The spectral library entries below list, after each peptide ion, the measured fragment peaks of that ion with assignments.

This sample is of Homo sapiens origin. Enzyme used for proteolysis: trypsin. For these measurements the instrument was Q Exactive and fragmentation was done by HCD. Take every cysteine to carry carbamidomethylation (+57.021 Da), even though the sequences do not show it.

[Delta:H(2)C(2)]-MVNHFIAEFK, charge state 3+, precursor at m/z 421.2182
102.055 7 imm. E
103.055 5
110.072 45 imm. H
112.087 2
112.112 27
115.087 2
116.071 2
120.081 100 imm. F
127.123 2
129.065 1
129.102 32 y1-18
130.068 27 a1
130.086 19 y1-17
136.076 5
147.113 21 y1
152.081 8
155.117 6
157.133 4 internal-IA-28
158.063 1 b1
158.092 4
162.091 1
173.091 2 internal-AE-28
175.119 12
183.113 1
183.149 37
185.128 9 internal-IA
201.087 4 internal-AE
201.123 2
207.087 4
211.144 12
224.113 6 internal-NH-28
225.195 2
227.175 1
229.117 1
229.137 5 a2
233.164 7 internal-FI-28
235.082 4
247.154 2
252.108 7 internal-NH
255.145 9
257.132 6 b2
261.159 8 internal-FI
272.171 8
276.171 1 y2-18
285.134 1 internal-HF
294.181 19 y2
314.170 4 internal-IAE
371.174 5 b3
371.238 2
399.176 1 internal-NHF
405.214 2 y3-18
423.223 2 y3
463.213 1
472.290 4
480.240 6 a4
494.260 4 y4
508.234 8 b4
510.267 1
518.306 10
548.351 2
607.338 1 y5
631.389 17
655.308 3
926.398 1
ID confidence: 90%